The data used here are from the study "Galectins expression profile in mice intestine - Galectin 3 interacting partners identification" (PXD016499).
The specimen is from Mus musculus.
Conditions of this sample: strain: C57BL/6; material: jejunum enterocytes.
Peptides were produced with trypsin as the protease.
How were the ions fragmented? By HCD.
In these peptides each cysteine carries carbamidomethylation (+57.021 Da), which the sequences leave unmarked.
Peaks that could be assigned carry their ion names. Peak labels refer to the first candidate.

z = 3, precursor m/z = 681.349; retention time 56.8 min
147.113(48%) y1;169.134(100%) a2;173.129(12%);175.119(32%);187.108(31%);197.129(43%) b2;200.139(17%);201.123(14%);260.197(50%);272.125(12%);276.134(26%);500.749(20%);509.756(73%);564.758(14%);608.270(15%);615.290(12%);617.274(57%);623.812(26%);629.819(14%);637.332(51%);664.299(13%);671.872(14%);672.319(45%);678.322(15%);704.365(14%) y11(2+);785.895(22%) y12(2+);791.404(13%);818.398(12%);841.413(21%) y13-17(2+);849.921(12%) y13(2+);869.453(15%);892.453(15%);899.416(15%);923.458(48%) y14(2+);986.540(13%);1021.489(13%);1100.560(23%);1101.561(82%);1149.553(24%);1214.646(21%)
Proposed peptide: [Delta:H(2)C(2)]-AVFQYIDENQDRYVKK [0.35]; alternatively anything else [0.65]
Neutral mass: 2041.025 Da